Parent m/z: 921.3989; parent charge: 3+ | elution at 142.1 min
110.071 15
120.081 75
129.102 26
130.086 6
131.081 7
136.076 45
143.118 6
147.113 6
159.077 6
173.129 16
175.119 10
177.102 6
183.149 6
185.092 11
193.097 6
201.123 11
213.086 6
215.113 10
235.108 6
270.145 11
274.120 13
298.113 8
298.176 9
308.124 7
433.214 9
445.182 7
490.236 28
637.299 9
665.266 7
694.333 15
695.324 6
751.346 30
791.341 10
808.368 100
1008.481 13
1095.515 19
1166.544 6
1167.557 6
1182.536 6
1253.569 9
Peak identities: 808.368: y10, 120.081: imm(F), 136.076: imm(Y), 751.346: y9, 490.236: y6, 1095.515: y13, 173.129: int. SL-28, 694.333: y8, 1008.481: y12, 201.123: int. SL, 215.113: y2-17, 791.341: y10-17, 637.299: y7, 433.214: y5, 1253.569: y15, 298.113: b5-18, 665.266: b8-18, 131.081: int. SA-28, 308.124: int. GYS, 445.182: b6-18, 159.077: int. SA, 1167.557: y14 M+1, 235.108: int. SF, 1166.544: y14
Call: GGGGSFGYSYGGGSGGGFSASSLGGGFGGGSRG
Estimated confidence: very likely
Chemical formula: C117H164N36O43
Monoisotopic mass: 2761.1753 Da
Precursor error: -0.2 ppm
Protein match: Keratin, type I cytoskeletal 9 (KRT9, P35527)

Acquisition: The analysed material came from Homo sapiens. The sample: strain: HUVEC (primary human umbilical vein endothelial cells); material: endothelial cells; extract: cytoplasmic protein fraction; treatment: untreated control; method: Q Exactive, data-dependent acquisition, label-free. The fragments were produced by HCD.